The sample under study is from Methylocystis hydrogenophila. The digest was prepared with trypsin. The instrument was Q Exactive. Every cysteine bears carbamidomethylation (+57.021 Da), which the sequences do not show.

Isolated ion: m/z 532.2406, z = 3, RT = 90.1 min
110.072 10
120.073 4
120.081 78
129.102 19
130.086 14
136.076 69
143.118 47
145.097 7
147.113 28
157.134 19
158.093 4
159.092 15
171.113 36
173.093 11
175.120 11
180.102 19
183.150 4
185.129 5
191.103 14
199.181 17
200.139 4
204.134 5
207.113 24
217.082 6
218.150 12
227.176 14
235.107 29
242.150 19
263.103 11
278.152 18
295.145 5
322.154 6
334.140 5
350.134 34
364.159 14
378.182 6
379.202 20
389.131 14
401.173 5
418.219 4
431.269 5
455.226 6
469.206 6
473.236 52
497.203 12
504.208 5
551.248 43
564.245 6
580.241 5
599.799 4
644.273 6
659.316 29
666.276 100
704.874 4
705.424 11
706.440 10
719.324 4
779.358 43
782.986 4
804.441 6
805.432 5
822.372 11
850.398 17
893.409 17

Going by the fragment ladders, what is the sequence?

Precursor m/z 532.2406 at 3+ works out to 1593.700 Da neutral mass.

y series, read from the C-terminus, beginning at water plus a proton (19.018):
y1 147.113: +128.095 = K
y2 278.152: +131.039 = M
y3 379.202: +101.050 = T
y5 551.248: +172.046 = tentatively D + G, order unknown
y6 666.276: +115.028 = D
y7 779.358: +113.082 = L/I
y8 850.398: +71.040 = A
How far from the last y ion to MH+? 744.31 = a gap (residues unknown)

b ladder as read from the N-terminus, with a proton (1.007) as the base:
b2 235.107: +234.100 = tentatively A + Y, or F + S, or H + P, order unknown
b3 350.134: +115.027 = D
b4 497.203: +147.069 = F
b5 644.273: +147.070 = F

Between the cleavages of b 644.273 and y 850.398, by the precursor mass: 101.04 = T

Combined: [234.100 Da]DFFTALD[172.046 Da]TMK. These steps give only the mass of each gap. Any L could be I.

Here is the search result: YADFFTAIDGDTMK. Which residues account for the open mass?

- YA: calculated 234.100, observed 234.100
- GD: calculated 172.048, observed 172.046
Peptide mass: 1593.702 Da (calculated).

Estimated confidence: almost certain, 99%
Matched peaks:
666.276	y6
120.081	immonium F
136.076	immonium Y
551.248	y5
779.358	y7
350.134	b3
235.107	b2
147.113	y1
207.113	a2
379.202	y3
129.102	y1-18
157.134	int AI-28
278.152	y2
850.398	y8
130.086	y1-17
389.131	int DGDT
497.203	b4
173.093	int TA
263.103	int DF
145.097	int TA-28
469.206	a4
644.273	b5
217.082	int DT
334.140	int ADF
295.145	int FF
185.129	int AI